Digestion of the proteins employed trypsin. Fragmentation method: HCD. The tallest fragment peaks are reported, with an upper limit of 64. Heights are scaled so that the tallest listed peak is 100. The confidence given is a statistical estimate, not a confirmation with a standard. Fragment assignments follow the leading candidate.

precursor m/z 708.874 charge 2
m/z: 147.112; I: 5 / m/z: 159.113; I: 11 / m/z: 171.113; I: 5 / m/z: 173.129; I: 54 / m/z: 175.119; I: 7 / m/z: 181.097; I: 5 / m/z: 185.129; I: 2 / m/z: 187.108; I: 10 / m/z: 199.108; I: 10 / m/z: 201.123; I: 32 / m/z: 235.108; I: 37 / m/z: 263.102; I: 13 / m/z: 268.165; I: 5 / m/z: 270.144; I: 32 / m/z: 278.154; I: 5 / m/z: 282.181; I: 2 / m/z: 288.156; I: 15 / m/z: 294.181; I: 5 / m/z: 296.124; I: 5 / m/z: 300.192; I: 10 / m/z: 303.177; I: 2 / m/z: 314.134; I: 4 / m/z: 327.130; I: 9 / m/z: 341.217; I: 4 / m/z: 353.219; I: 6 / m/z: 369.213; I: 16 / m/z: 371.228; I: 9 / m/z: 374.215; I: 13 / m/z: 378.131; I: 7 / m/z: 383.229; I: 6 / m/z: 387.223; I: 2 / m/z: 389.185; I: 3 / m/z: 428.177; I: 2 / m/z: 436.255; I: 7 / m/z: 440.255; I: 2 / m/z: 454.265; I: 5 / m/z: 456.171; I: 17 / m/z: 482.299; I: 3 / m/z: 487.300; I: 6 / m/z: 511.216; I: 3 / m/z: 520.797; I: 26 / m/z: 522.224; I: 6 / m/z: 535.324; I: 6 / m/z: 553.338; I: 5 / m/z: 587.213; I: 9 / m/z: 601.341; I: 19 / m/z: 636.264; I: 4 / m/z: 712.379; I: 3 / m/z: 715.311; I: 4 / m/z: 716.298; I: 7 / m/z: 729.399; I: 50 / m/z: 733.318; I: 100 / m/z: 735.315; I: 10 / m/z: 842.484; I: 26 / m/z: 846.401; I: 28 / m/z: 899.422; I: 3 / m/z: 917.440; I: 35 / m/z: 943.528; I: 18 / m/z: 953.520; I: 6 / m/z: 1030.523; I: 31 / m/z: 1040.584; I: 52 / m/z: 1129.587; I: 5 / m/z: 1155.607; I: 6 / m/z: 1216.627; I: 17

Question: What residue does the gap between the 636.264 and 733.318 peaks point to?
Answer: A difference of 97.054 is observed; it matches proline (P), residue mass 97.053.

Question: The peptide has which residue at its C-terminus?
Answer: The residue is lysine (K).

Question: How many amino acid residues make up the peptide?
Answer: It contains 13 residues.

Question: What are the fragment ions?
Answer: y1 +K at 147.112; y2 +M at 278.154; y4 +DE at 522.224; y5 +N at 636.264; y6 +P at 733.318; y7 +L at 846.401; y8 +A at 917.440; y9 +L at 1030.523; y10 +V at 1129.587; y11 +S at 1216.627; b2 +TV at 201.123; b3 +S at 288.156; b4 +V at 387.223; y3-H2O at 389.185; y6-H2O at 715.311; y6-NH3 at 716.298; y8-H2O at 899.422; b3-H2O at 270.144; b4-H2O at 369.213; b5-H2O at 482.299; b6-H2O at 553.338; a2 at 173.129; int(VS-CO) at 159.113; int(LA) at 185.129; int(VS) at 187.108; int(ALP) at 282.181; int(SVL) at 300.192; int(PND) at 327.130; int(SVLA) at 371.228; int(PNDE) at 456.171; int(PNDEM) at 587.213

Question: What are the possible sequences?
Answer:
- TVSVLALPNDEMK (0.99)
Likely interfering peptide: DFDPTIQNIAQR, charge 2, m/z 709.36; its peaks: y1 at 175.119; b2 at 263.102; y2 at 303.177; y3 at 374.215; b3 at 378.131; y4 at 487.300; y5 at 601.341; y6 at 729.399; y7 at 842.484; y8 at 943.528; y9 at 1040.584; y10 at 1155.607